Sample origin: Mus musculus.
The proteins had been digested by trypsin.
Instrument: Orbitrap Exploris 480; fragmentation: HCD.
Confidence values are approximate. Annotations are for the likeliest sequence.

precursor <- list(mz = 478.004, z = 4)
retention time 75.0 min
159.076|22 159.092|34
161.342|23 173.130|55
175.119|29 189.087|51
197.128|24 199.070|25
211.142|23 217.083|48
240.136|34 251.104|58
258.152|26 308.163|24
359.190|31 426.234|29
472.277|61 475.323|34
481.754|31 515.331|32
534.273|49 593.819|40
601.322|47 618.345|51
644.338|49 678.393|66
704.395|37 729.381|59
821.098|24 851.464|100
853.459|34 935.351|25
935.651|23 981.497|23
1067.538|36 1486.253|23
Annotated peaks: 240.136 b2-H2O, 359.190 b3, 426.234 y7^2, 472.277 b4, 475.323 y4, 481.754 y8-H2O^2, 534.273 y9^2, 601.322 b5, 704.395 y6, 729.381 b6, 851.464 y7, 1067.538 y9
Top hit: KETLEQLSEFNDSLKK
Posterior probability: 0.99
Could also be: nothing close
Explained intensity: 40% | Cleavages seen: 8 of 15 | Organism: Mus musculus | Residues whose order the peaks leave open: K1-T3, S8-E9, N11-D12, S13-K16